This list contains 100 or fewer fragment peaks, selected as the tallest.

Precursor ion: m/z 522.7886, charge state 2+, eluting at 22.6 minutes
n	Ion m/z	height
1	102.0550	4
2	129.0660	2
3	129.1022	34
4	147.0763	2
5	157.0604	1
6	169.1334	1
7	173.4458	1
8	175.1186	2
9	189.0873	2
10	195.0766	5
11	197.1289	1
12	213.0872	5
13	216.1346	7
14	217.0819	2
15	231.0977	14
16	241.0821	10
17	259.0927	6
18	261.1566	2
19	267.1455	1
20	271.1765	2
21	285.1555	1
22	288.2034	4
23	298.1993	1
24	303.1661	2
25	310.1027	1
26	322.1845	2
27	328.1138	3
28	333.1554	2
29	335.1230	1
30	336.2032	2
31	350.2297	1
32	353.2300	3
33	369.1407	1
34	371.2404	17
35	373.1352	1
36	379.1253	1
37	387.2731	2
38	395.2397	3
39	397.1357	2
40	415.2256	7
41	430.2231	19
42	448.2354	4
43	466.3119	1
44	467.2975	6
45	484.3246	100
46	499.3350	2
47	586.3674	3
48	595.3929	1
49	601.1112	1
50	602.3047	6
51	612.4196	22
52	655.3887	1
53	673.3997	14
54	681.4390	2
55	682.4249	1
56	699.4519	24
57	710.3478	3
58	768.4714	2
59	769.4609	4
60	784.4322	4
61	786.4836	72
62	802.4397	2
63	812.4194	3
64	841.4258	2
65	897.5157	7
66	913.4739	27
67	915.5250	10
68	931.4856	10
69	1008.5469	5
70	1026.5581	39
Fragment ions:
102.0550: a1
169.1334: int PV-CO
189.0873: int ES-CO
197.1289: int PV
216.1346: int SK
217.0819: int ES
231.0977: a2
241.0821: b2-H2O
259.0927: b2
271.1765: y2-NH3
285.1555: int SSK-H2O
288.2034: y2
298.1993: y5-NH3^2+
303.1661: int SSK
328.1138: b3-H2O
350.2297: y6^2+
353.2300: int PVR
387.2731: y3
448.2354: b8-H2O^2+
466.3119: y4-H2O
467.2975: y4-NH3
484.3246: y4
595.3929: y5-NH3
612.4196: y5
681.4390: y6-H2O
682.4249: y6-NH3
699.4519: y6
768.4714: y7-H2O
769.4609: y7-NH3
786.4836: y7
897.5157: y8-H2O
913.4739: b8
915.5250: y8
Best candidate: EESSKPVRL
Conf.: 0.99
Modified residues: none
Bond coverage: 8 of 8
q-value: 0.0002
Source protein: General transcription factor IIF subunit 2 (GTF2F2, P13984)
Protein's organism: Homo sapiens
Residues the ladder does not order: none

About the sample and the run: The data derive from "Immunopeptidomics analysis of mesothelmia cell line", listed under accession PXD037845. Organism of origin: Homo sapiens. Protease digestion: not performed. Analysis was carried out on Orbitrap Fusion.